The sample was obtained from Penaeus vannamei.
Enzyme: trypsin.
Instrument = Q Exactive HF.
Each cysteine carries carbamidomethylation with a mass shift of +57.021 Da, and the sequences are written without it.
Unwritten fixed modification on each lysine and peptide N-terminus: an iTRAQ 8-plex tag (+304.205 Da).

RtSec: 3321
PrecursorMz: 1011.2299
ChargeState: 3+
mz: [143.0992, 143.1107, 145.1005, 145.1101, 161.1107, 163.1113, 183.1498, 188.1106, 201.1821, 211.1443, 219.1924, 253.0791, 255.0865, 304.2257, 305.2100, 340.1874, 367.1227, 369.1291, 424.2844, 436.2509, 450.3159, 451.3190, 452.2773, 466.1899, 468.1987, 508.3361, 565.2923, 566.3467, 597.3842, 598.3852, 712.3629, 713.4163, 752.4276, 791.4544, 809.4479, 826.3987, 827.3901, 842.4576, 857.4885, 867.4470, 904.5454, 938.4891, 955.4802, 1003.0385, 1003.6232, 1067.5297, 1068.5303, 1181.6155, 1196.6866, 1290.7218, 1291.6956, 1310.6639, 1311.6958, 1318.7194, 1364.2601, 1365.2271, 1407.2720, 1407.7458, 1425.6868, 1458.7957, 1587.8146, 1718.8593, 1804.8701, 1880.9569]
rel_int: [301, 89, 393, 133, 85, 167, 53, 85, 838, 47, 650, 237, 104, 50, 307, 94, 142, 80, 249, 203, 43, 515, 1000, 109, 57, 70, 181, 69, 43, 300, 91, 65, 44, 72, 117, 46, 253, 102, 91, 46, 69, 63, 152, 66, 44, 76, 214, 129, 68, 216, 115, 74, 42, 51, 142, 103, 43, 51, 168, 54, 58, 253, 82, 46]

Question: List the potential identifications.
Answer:
1. FPLELVEADLTKEEGWDK 99%

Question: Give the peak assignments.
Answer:
PLE internal 340.1874
a1 424.2844
y1 451.3190
b1 452.2773
y2 566.3467
y3 752.4276
b4 791.4544
y4 809.4479
y9++ 857.4885
b5 904.5454
y5 938.4891
b6 1003.6232
y6 1067.5297
y17++ 1290.7218
b9 1318.7194
Likely co-fragmented peptide: MEFDQLIEDFK, charge 2, m/z 1012.04; its peaks: y2 598.3852, b3 712.3629, y3 713.4163, b4 827.3901, y4 842.4576, b6 1068.5303, b7 1181.6155, y7 1196.6866, b8 1310.6639, b9 1425.6868, y10 1587.8146